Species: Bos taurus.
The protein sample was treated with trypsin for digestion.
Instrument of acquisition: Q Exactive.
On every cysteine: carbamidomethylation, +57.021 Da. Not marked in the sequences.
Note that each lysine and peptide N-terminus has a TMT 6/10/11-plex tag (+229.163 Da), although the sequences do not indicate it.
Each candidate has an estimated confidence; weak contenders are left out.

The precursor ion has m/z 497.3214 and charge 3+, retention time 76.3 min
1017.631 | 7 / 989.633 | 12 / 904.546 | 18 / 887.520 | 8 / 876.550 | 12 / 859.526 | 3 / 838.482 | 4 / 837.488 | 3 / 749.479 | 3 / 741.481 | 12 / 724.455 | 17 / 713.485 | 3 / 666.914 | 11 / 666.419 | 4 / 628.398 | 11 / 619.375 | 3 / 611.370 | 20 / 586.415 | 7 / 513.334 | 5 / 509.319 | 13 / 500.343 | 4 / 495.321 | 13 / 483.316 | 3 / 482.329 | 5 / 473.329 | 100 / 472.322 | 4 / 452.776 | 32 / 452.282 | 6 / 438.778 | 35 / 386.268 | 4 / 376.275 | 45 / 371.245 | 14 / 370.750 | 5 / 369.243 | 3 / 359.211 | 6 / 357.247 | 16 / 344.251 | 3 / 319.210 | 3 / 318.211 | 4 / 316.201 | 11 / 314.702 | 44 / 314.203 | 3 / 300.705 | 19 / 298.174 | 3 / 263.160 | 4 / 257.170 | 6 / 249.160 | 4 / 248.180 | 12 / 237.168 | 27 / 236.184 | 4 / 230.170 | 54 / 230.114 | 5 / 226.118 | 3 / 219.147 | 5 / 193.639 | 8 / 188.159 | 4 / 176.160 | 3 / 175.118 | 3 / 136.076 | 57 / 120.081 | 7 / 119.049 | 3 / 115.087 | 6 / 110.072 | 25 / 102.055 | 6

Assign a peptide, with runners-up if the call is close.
{"RLELYLPK": "99%"}

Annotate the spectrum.
ion	m/z
y1 +K	376.28
y2 +P	473.33
y2(2+)	237.17
y3 +L	586.42
y4 +Y	749.48
b1 +R	386.27
b1(2+)	193.64
b3 +LE	628.40
b3(2+)	314.70
b4 +L	741.48
b4(2+)	371.25
b5 +Y	904.55
b5(2+)	452.78
b6 +L	1017.63
b6(2+)	509.32
b2-NH3	482.33
b3-NH3	611.37
b4-NH3	724.46
b5-NH3	887.52
a4	713.49
a5	876.55
a6	989.63
immonium E	102.06
immonium Y	136.08
intact tag	230.17